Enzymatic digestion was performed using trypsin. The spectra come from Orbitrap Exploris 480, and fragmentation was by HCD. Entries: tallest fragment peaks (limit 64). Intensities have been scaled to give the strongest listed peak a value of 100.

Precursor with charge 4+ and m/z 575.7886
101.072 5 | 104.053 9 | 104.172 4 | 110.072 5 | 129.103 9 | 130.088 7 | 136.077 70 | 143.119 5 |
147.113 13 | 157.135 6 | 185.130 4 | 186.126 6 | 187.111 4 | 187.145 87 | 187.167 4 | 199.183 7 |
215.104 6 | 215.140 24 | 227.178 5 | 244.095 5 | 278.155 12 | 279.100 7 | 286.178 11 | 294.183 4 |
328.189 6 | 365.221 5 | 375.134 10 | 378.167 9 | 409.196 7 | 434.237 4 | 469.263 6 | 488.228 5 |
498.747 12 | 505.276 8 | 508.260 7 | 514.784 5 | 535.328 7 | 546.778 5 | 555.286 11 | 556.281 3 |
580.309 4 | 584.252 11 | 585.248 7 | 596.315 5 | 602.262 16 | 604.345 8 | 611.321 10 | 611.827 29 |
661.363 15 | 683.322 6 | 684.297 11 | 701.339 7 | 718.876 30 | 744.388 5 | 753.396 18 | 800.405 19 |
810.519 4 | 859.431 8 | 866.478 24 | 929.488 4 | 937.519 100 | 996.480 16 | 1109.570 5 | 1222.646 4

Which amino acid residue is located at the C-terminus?
It is lysine (K).

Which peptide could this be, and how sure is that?
QDMLNVYDVLLHDHVVMMK - high

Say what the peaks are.
136.077 (immonium Y); 718.876 (y12²⁺); 611.827 (y10²⁺); 800.405 (y13²⁺); 996.480 (y8); 602.262 (b5); 661.363 (y11²⁺); 147.113 (y1); 278.155 (y2); 498.747 (y8²⁺); 555.286 (y9²⁺); 584.252 (b5-H2O); 684.297 (b6-NH3); 375.134 (b3); 378.167 (VYD internal); 104.053 (immonium M); 129.103 (y1-H2O); 859.431 (y7); 409.196 (y3); 199.183 (LL-CO internal); 279.100 (YD internal); 508.260 (y4); 130.088 (y1-NH3); 701.339 (b6); 328.189 (DVL internal); 683.322 (b6-H2O); 215.104 (DV internal); 744.388 (y6); 244.095 (b2); 101.072 (a1); 546.778 (y9-NH3²⁺); 227.178 (LL internal); 110.072 (immonium H); 1109.570 (y9); 1222.646 (y10)